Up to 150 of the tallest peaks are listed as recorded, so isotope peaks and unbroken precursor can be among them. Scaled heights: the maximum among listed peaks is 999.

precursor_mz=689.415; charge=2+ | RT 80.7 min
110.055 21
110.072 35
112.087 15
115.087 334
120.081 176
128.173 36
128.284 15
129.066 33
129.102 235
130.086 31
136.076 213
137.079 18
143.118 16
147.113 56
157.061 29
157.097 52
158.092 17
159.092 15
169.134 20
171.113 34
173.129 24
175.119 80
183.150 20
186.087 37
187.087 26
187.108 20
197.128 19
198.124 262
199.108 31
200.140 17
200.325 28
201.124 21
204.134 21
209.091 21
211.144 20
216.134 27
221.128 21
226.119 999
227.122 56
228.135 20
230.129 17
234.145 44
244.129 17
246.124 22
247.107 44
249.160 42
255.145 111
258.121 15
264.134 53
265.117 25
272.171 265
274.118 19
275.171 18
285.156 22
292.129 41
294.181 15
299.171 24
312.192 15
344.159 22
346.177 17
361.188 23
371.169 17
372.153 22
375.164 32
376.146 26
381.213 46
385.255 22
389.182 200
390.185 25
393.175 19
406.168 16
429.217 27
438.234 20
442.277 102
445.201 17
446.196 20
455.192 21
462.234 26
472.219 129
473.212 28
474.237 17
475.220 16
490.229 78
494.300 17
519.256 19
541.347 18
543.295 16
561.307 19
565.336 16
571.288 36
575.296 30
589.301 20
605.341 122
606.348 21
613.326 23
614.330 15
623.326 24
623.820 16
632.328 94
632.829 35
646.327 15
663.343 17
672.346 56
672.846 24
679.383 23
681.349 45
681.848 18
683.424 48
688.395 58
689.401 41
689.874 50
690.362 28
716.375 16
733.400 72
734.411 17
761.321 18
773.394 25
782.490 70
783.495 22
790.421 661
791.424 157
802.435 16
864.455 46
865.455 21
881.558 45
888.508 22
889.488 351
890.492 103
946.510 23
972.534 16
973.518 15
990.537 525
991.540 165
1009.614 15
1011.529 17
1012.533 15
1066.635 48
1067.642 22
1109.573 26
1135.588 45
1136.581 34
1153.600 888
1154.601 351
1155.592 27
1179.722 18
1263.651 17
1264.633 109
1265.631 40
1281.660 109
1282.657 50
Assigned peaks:
y1 +R	175.119
y5	541.347
y7 +AA	683.424
y8 +V	782.490
y9 +V	881.558
y10 +Q	1009.614
y11 +G	1066.635
y12 +L	1179.722
b2 +TP	199.108
b3 +L	312.192
y1-NH3	158.092
b3-H2O	294.181
a2	171.113
Imm-R-NH3	112.087
y8 M+1	783.495
y11 M+1	1067.642
Possible sequences:
#1 TPLGQVVAAPVVAR (prob. 90%)
Modifications: none; Elemental formula: C62H108N18O17; Theoretical neutral mass: 1376.8140 Da; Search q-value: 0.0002; Protein's organism: Tenebrio molitor
Probably mixed in: VDKDSSEYEFGQNALFSK/3 at m/z 688.66, with y1 147.113, y2 234.145, y3 381.213, y4 494.300, y5 565.336, y6 679.383, y8 864.455, y9 1011.529

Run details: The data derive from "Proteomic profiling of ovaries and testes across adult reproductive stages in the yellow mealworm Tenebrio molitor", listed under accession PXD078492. Taxonomy: Tenebrio molitor. Experimental condition: material: ovary; time: 1 days post-eclosion. Peptides were produced with trypsin as the protease. Instrument: Q Exactive HF, HCD.